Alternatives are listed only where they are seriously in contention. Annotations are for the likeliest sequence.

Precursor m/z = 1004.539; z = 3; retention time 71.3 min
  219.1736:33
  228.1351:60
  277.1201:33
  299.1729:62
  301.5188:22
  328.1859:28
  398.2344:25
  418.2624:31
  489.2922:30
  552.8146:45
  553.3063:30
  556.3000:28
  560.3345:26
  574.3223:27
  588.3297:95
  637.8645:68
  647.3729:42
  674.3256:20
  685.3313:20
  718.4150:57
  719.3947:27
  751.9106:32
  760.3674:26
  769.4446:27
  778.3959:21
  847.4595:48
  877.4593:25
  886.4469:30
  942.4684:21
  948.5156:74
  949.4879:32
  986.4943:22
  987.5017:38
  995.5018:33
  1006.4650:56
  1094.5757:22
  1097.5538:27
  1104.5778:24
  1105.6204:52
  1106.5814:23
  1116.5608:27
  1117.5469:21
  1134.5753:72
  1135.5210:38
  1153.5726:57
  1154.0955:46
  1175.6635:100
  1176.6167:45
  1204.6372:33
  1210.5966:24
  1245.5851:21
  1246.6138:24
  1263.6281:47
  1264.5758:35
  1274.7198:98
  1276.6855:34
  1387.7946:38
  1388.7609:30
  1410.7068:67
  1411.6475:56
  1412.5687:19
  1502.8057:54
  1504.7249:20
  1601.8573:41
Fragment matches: 418.2624 [y4], 560.3345 [y6], 647.3729 [y7], 718.4150 [y8], 847.4595 [y9], 1134.5753 [y12], 1263.6281 [y13], 228.1351 [b2], 299.1729 [b3], 398.2344 [b4], 948.5156 [b9], 552.8146 [b10^2], 1175.6635 [b11], 588.3297 [b11^2], 1274.7198 [b12], 637.8645 [b12^2], 1387.7946 [b13], 1502.8057 [b14], 751.9106 [b14^2], 987.5017 [y11-18], 1116.5608 [y12-18], 1117.5469 [y12-17], 1245.5851 [y13-18], 995.5018 [b18-17^2], 277.1201 [int(FE)], 328.1859 [int(VLD)]
Suggested sequence: NLAVSQVVHK[Formyl]AVLDVFEEGTEASAATAVK (very likely, 85%)
Backbone bonds with an ion: 16 of 28; Taxon: Homo sapiens; Measured neutral mass: 3010.595 Da

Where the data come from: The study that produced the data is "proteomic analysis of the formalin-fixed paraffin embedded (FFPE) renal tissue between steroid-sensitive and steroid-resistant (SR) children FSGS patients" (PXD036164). The material is from Homo sapiens. Sample details: material: kidney biopsy, formalin-fixed paraffin-embedded; clinical group: focal segmental glomerulosclerosis (children). Protease for the digest: trypsin. Fragmentation was carried out by HCD, with Q Exactive HF as the instrument.